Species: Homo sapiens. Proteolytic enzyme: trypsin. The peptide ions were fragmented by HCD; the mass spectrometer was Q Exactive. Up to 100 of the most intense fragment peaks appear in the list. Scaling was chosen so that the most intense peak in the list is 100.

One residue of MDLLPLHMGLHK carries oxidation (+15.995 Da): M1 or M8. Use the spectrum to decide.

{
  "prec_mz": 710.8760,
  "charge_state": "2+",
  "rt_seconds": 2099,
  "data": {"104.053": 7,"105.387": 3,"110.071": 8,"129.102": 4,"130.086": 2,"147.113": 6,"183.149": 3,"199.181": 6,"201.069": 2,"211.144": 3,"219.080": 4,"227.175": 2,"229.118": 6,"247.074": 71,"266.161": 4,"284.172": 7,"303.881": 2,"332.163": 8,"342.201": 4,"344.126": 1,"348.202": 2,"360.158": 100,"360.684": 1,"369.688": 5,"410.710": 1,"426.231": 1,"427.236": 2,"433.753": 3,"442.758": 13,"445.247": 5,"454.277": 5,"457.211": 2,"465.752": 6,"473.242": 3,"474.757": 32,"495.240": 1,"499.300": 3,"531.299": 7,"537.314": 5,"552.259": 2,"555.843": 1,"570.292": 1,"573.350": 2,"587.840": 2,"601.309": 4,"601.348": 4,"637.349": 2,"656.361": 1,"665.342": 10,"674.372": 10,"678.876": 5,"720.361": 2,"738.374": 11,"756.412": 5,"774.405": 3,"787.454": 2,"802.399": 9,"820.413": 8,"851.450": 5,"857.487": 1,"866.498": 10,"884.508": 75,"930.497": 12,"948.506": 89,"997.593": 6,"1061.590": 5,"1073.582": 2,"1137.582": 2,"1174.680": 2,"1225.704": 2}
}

MDLLPLHM[+15.9949]GLHK, modified at M8. On the basis of b2+ at 247.074, b3+ at 360.158 and y8+ at 948.506, the site that fits is M8, not M1.

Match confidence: confident, 99%
What each peak is: {"147.113": "y1+", "284.172": "y2+", "454.277": "y4+", "601.309": "y5+", "738.374": "y6+", "369.688": "y6++", "851.450": "y7+", "426.231": "y7++", "948.506": "y8+", "474.757": "y8++", "1061.590": "y9+", "531.299": "y9++", "1174.680": "y10+", "587.840": "y10++", "247.074": "b2+", "360.158": "b3+", "473.242": "b4+", "570.292": "b5+", "1137.582": "b10+", "129.102": "y1-H2O+", "130.086": "y1-NH3+", "266.161": "y2-H2O+", "537.314": "y5-CH4SO+", "674.372": "y6-CH4SO+", "787.454": "y7-CH4SO+", "884.508": "y8-CH4SO+", "442.758": "y8-CH4SO++", "997.593": "y9-CH4SO+", "499.300": "y9-CH4SO++", "555.843": "y10-CH4SO++", "1225.704": "y11-CH4SO+", "1073.582": "b10-CH4SO+", "219.080": "a2+", "332.163": "a3+", "445.247": "a4+", "678.876": "parent-CH4SO++", "183.149": "int(LP-CO)", "199.181": "int(LL-CO)", "211.144": "int(LP)", "227.175": "int(LL)", "229.118": "int(DL)", "342.201": "int(DLL)", "348.202": "int(PLH)", "495.240": "int(PLHM[+15.9949])", "552.259": "int(PLHM[+15.9949]G)", "665.342": "int(PLHM[+15.9949]GL)", "104.053": "imm. M", "110.071": "imm. H"}